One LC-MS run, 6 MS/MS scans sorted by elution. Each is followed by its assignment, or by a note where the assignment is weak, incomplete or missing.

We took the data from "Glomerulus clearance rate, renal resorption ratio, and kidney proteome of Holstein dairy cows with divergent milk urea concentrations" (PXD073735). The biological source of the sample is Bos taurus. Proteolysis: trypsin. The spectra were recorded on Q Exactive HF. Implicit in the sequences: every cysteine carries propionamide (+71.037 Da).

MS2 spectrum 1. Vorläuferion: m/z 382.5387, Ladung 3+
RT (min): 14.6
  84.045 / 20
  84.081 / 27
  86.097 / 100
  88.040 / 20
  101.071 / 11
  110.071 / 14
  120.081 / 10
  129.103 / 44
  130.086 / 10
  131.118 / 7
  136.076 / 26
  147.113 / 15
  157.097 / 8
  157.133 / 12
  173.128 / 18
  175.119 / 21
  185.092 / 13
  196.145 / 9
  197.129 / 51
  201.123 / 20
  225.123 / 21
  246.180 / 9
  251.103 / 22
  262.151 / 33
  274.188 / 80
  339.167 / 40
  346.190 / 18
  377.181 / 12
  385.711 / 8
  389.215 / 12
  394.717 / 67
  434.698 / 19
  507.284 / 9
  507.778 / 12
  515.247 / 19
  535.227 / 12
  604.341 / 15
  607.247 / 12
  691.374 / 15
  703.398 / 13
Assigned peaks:
175.119,y1
274.188,y2
389.215,y3
604.341,y5
691.374,y6
346.190,y6^2+
394.717,y7^2+
385.711,y7-H2O^2+
225.123,b2-NH3
339.167,b3-H2O
101.071,a1
157.097,PS-CO internal
185.092,PS internal
515.247,PSSKD internal
84.045,immonium Q-NH3
84.081,immonium K-NH3
86.097,immonium L/I
88.040,immonium D
Peptide: QLDPSSKDVR at M+1
Est. probability: 0.99

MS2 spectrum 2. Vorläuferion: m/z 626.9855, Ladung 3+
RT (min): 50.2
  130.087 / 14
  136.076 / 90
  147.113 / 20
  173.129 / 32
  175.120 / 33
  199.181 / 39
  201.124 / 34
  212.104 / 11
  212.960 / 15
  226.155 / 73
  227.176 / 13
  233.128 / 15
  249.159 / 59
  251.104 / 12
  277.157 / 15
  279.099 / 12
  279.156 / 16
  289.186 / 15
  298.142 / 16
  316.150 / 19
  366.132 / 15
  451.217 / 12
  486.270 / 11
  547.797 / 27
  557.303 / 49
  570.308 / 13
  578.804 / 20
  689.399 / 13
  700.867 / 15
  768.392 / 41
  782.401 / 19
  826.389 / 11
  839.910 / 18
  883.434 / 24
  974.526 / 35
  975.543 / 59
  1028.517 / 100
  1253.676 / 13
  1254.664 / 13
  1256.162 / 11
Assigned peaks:
175.120,y1
557.303,y5
279.156,y5^2+
768.392,y7
1028.517,y9
578.804,y10^2+
1253.676,y11
700.867,y12^2+
782.401,y13^2+
839.910,y14^2+
883.434,y15^2+
201.124,b2
316.150,b3
298.142,b3-H2O
173.129,a2
212.104,PN internal
226.155,PK internal
251.104,DY-CO internal
279.099,DY internal
366.132,SDY internal
486.270,PKPY internal
136.076,immonium Y
Peptide: LSDYFPKPYPNPE(+14.02)AAR
Est. probability: 0.85

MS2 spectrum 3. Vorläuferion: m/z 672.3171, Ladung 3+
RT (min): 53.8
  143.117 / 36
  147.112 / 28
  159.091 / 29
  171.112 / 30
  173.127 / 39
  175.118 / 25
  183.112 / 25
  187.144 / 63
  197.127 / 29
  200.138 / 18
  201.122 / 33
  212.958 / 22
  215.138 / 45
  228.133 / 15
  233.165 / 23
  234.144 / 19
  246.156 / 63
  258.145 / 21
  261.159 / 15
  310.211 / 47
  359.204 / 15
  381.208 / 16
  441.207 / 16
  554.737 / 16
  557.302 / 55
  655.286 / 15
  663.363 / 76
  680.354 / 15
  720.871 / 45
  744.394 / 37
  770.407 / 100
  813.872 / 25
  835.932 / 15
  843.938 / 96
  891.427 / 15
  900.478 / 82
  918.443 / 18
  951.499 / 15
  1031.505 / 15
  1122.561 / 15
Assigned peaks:
147.112,y1
234.144,y2
381.208,y3
680.354,y6
813.872,y14^2+
171.112,b2
258.145,b3
143.117,a2
159.091,immonium W
Peptide: VASMM(+15.99)ANN(+0.98)GKQWAEVFSK
Est. probability: 0.50
Alternatives: VASMM(+15.99)AN(+0.98)NGKQWAEVFSK (confidence 0.10); VASMMANN(+0.98)GKQW(+15.99)AEVFSK (confidence 0.10); VASMM(+15.99)ANNGKQ(+0.98)WAEVFSK (confidence 0.05)
The fragments leave the site open.

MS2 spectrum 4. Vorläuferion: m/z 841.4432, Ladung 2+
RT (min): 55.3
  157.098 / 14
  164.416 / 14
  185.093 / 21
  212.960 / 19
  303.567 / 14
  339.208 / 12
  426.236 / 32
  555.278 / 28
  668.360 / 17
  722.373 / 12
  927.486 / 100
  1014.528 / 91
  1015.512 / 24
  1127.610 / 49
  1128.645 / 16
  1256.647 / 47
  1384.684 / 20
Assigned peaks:
927.486,y8
1014.528,y9
1127.610,y10
1256.647,y11
185.093,b2
426.236,b4
555.278,b5
668.360,b6
157.098,a2
Peptide: SPLQELSPAQE(+14.02)EALR
Est. probability: 0.20
Alternatives: SPLQELSPAQEE(+14.02)ALR (confidence 0.20)
The fragments leave the site open.

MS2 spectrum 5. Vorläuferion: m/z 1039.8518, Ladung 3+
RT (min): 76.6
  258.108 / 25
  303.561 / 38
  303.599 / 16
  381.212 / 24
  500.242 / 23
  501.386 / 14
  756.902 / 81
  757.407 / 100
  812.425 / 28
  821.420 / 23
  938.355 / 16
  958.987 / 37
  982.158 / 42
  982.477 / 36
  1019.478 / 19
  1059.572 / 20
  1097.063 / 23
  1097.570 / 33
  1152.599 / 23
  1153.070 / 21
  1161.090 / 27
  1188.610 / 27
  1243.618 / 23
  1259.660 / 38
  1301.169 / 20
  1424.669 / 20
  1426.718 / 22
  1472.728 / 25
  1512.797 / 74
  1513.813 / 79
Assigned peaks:
1059.572,y9
1188.610,y10
1259.660,y11
1512.797,y14
756.902,y14^2+
821.420,y15^2+
958.987,y17^2+
1097.063,y19^2+
1161.090,y20^2+
812.425,y15-H2O^2+
500.242,b5-H2O
1019.478,b9-NH3
258.108,QE internal
757.407,y14^2+ M+1
1097.570,y19^2+ M+1
1513.813,y14 M+1
Peptide: ATPTFNYQLYFQEPGVAEAELEKNLSR at M+2
Est. probability: 0.85

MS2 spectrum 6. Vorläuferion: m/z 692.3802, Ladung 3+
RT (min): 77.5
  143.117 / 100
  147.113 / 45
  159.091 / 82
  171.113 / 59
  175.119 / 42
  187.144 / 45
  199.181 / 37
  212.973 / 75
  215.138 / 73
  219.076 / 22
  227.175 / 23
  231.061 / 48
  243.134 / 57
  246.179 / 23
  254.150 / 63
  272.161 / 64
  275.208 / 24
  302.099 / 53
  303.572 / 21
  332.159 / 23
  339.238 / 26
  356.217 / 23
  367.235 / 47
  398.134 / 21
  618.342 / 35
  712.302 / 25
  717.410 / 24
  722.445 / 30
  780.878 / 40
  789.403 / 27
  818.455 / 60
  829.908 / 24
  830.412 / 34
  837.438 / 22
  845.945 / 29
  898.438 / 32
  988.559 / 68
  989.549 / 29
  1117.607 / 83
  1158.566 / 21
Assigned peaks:
147.113,y1
275.208,y2
618.342,y5
717.410,y6
818.455,y7
988.559,y9
1117.607,y10
789.403,y13^2+
845.945,y14^2+
171.113,b2
272.161,b3
837.438,y14-NH3^2+
254.150,b3-H2O
367.235,b4-H2O
722.445,b7-H2O
143.117,a2
187.144,LT-CO internal
199.181,LI-CO internal
215.138,LT internal
227.175,LI internal
231.061,DD internal
243.134,IE internal
332.159,LW(+31.99) internal
356.217,LIE internal
159.091,immonium W
Peptide: GLTLIELW(+31.99)EGLTVDDIKK
Est. probability: 0.90